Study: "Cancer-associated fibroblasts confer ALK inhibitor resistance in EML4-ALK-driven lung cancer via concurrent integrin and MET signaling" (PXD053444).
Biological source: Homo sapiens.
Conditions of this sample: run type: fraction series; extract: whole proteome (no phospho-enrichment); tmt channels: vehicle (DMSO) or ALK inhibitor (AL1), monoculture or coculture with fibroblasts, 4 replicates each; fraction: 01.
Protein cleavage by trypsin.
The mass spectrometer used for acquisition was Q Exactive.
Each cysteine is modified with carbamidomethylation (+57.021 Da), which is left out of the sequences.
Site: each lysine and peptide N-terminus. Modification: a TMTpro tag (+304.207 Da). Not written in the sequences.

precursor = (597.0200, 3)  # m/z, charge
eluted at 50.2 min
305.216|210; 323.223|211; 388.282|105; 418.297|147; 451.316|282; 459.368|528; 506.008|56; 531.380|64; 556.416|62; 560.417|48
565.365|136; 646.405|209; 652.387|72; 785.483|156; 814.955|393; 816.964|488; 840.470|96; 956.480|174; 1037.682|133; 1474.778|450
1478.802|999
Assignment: LLDRFSTSNK - 0.98
Modifications: only the fixed ones; Calculated mass: 1788.0391 Da; Precursor mass error: -0.5 ppm; Bond coverage: 7 of 9; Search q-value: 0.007; Measured neutral mass: 1788.038 Da; Residues whose order the peaks leave open: R4-F5, S6-T7
What each peak is: 451.316 -> y1 | 646.405 -> b3 | 785.483 -> b4-NH3 | 418.297 -> b1 | 565.365 -> y2 | 840.470 -> y5 | 652.387 -> y3 | 531.380 -> b2